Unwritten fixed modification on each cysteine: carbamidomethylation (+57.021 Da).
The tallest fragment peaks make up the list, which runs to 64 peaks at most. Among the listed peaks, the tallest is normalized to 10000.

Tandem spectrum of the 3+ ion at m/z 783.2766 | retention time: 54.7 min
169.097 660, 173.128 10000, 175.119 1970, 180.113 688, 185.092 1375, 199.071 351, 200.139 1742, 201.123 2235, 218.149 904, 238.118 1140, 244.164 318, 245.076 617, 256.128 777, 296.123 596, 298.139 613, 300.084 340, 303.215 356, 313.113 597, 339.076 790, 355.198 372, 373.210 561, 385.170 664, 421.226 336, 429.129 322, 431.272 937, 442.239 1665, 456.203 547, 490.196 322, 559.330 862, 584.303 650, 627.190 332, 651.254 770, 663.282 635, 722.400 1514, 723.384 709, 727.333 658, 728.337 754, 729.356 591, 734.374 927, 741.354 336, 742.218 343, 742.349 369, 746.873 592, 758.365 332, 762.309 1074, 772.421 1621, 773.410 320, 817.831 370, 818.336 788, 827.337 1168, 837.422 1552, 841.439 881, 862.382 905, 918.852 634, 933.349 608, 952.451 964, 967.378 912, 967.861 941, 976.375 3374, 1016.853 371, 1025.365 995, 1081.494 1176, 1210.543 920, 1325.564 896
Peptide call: SLDS(+79.97)DES(+79.97)EDEEDDYQQKR [0.99]
Molecular formula: C86H132N24O49P2 | Precursor error: +1.3 ppm | Explained intensity: 48% | Bonds covered: 13 of 17 | From protein: PDGFA associated protein 1 (PDAP1, F7BKG0) | Measured neutral mass: 2346.808 Da
Fragment ions: 173.128 is a2; 175.119 is y1; 201.123 is b2; 245.076 is internal-DE; 298.139 is b3-H2O; 303.215 is y2; 385.170 is b4-H3PO4; 431.272 is y3; 559.330 is y4; 663.282 is y10^2; 722.400 is y5; 762.309 is y12-H3PO4^2; 837.422 is y6; 933.349 is y14^2; 952.451 is y7; 967.861 is y15-H3PO4^2; 1016.853 is y15^2; 1025.365 is y16-H3PO4^2; 1081.494 is y8; 1210.543 is y9; 1325.564 is y10

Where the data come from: Species listed for the study: Macaca mulatta and Rattus norvegicus. Sample conditions: material: dorsolateral prefrontal cortex; time: 19.5 years of age; age group: aged, low tau phosphorylation; extract: heat-stable fraction, TiO2 phosphopeptide enrichment. Digestion was done with trypsin. MS/MS acquired on Q Exactive.